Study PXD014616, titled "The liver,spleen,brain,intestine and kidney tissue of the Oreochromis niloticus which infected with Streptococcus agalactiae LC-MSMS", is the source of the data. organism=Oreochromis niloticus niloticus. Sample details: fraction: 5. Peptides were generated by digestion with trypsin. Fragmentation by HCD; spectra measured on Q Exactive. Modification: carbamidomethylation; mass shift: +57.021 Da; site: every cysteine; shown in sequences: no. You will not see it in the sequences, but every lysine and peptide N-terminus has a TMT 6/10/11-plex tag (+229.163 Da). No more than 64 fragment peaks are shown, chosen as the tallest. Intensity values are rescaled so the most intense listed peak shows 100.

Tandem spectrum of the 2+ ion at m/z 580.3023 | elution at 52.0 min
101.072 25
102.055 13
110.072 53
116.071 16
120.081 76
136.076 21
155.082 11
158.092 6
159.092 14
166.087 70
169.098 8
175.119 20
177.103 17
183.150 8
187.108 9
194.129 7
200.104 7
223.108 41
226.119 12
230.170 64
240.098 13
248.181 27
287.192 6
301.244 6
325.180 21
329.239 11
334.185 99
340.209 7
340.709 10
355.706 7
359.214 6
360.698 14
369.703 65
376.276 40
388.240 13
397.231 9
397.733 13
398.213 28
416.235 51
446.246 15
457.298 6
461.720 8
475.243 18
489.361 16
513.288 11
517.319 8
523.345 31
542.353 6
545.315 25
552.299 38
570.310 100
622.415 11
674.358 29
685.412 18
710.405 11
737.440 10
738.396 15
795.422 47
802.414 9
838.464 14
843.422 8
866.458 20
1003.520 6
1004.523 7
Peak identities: 102.055 imm(E), 120.081 imm(F), 166.087 y1+, 200.104 int. AGA, 223.108 y2+, 226.119 int. GPA, 230.170 intact tag, 287.192 b1+, 388.240 a2+, 416.235 b2+, 513.288 b3+, 552.299 b4-H2O+, 570.310 b4+, 710.405 a6+, 738.396 b6+, 795.422 b7+, 838.464 a8+, 866.458 b8+
Proposed sequence: GEPGPAGAAGF
Confidence: 99%
Alternatives: -
PTMs: only the fixed ones
Chemical formula: C49[13C]4H79N12[15N]O16
Cleavages seen: 9 of 10
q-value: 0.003
Measured neutral mass: 1158.590 Da
Termini: one end was not made by the enzyme